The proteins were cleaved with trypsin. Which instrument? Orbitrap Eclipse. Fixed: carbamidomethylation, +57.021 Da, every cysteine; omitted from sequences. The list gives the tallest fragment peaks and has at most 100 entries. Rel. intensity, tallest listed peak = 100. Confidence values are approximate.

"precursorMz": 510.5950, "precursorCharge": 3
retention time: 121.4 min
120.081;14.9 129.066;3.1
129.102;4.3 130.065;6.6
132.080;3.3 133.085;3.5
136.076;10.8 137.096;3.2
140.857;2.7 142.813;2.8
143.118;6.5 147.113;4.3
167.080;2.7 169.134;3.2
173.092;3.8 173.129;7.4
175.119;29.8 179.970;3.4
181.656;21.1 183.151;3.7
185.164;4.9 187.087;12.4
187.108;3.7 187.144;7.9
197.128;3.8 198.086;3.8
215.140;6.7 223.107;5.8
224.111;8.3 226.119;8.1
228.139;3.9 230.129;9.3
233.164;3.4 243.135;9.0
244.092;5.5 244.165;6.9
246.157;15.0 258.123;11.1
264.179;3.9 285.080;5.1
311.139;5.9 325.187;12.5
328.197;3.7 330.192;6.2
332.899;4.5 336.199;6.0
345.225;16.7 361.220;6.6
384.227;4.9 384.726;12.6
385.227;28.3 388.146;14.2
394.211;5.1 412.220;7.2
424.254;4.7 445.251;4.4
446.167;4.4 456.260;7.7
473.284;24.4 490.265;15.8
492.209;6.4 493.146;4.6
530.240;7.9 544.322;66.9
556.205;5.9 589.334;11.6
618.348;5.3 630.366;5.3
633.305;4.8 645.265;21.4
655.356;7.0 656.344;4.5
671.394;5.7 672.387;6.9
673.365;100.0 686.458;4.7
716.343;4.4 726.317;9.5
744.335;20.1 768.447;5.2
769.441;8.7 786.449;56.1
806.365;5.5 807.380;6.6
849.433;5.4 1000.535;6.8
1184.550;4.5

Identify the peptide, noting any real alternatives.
{"AWGSQDVIEAQVAR": "99%"}

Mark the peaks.
673.365: y6; 544.322: y5; 786.449: y7; 175.119: y1; 473.284: y4; 645.265: b6; 744.335: b7; 345.225: y3; 246.157: y2; 388.146: int(GSQD); 384.726: y7-H2O++; 258.123: b2; 726.317: b7-H2O; 230.129: a2; 243.135: int(IE); 530.240: b5; 456.260: y4-NH3; 655.356: y6-H2O; 215.140: int(IE-CO); 244.092: int(QD); 656.344: y6-NH3; 716.343: a7; 328.197: y3-NH3

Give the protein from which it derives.
Probable enoyl-CoA hydratase EchA6 (echA6, P9WNP1), residues 219 to 232.

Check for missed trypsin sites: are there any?
No missed cleavages.

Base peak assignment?
m/z 673.365 = y6; the last 6 residues (EAQVAR), charge 1+.

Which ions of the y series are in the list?
y1, y2, y3, y4, y5, y6 and y7.